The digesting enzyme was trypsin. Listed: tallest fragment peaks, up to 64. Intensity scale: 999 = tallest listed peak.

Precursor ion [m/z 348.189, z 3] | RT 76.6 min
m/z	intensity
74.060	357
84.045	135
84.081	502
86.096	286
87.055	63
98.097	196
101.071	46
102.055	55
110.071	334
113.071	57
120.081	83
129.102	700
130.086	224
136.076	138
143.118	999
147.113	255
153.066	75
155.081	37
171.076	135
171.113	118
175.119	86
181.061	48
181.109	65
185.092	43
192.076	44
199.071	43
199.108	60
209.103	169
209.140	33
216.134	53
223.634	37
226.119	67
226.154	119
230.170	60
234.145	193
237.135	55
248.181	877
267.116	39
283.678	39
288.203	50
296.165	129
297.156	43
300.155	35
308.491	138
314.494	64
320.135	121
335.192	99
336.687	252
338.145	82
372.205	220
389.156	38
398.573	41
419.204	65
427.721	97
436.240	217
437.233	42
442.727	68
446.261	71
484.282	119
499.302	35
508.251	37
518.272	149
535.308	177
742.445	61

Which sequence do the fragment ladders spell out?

The precursor ion (m/z 348.189, charge 3+) has a neutral mass of 1041.545 Da.

From the C-terminus, the y series, with water plus one proton (19.018) as its origin:
y1 147.113: +128.095 = K
y2 234.145: +87.032 = S
y3 335.192: +101.047 = T
y4 436.240: +101.048 = T
y5 535.308: +99.068 = V
The last y ion falls 507.24 short of MH+, which corresponds to a gap, left open

b series (read from the N-terminus; start 1.007, a proton):
b1 171.113: +170.106 = L/I with the terminal +57.02
b2 300.155: +129.042 = E
b4 508.251: +208.096 = a gap that could be A + H

From these steps alone: [+57.0215]-LE<208.096>VTTSK. Any L could be I.

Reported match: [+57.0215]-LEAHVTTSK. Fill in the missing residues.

The gap of 208.096 is AH, calculated 208.096.
The whole peptide comes to 1041.545 Da, against 1041.545 measured.

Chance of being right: 0.85
Alternative assignments: LE[+57.0215]AHVTTSK 0.05
Peak assignments, assuming the first: y1 (147.113), y1++ (74.060), y2 (234.145), y3 (335.192), y4 (436.240), y5 (535.308), y6++ (336.687), y7++ (372.205), b1 (171.113), b2 (300.155), b4 (508.251), y1-H2O (129.102), y1-NH3 (130.086), y2-H2O (216.134), y8-H2O++ (427.721), a1 (143.118), int(AH-CO) (181.109), int(AH) (209.103), int(HV-CO) (209.140), int(HV) (237.135), int(EAH-H2O) (320.135), int(EAH) (338.145), immonium E-H2O (84.045), immonium K-NH3 (84.081), immonium L/I (86.096), immonium E (102.055), immonium H (110.071)